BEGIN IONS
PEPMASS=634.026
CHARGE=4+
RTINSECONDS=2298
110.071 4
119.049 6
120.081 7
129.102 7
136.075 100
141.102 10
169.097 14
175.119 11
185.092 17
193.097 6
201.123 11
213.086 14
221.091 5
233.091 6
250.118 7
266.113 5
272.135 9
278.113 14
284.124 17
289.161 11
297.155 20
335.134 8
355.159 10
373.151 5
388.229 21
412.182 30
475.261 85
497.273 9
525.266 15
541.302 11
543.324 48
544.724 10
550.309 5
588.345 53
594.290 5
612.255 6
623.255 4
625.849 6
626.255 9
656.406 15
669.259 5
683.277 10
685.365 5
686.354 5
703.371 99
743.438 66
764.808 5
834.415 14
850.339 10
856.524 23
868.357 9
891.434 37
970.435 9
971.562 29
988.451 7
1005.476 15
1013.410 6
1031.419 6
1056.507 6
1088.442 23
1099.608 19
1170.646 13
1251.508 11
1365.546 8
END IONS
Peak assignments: 110.071 [Imm-H]; 136.075 [Imm-Y]; 141.102 [int. PA-CO]; 169.097 [int. PA]; 175.119 [y1]; 185.092 [a2]; 193.097 [int. YG-CO]; 201.123 [int. LS]; 213.086 [b2]; 221.091 [int. YG]; 250.118 [int. YN-CO]; 266.113 [b3-H2O]; 272.135 [y2-NH3]; 278.113 [int. YN]; 284.124 [b3]; 289.161 [y2]; 335.134 [int. GYN]; 355.159 [b4]; 388.229 [y3]; 475.261 [y4]; 544.724 [b11(2+)]; 588.345 [y5]; 623.255 [b6]; 626.255 [b12(2+)]; 683.277 [b13(2+)]; 685.365 [y6-H2O]; 703.371 [y6]; 764.808 [b14(2+)]; 834.415 [y7]; 850.339 [b16(2+)]; 868.357 [b9]; 891.434 [y8]; 988.451 [y9-NH3]; 1005.476 [y9]; 1013.410 [b10-H2O]; 1031.419 [b10]; 1088.442 [b11]; 1251.508 [b12]; 1365.546 [b13]
First choice: DPAAMHTGSYGYNYNGMDLSVNR
Probability correct: 99%
Close rivals: n/a
Formula: C107H157N31O37S2
Observed mass: 2532.075 Da

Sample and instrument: In terms of species, the sample is from Homo sapiens. For digestion, trypsin was used. Spectra were acquired by HCD fragmentation.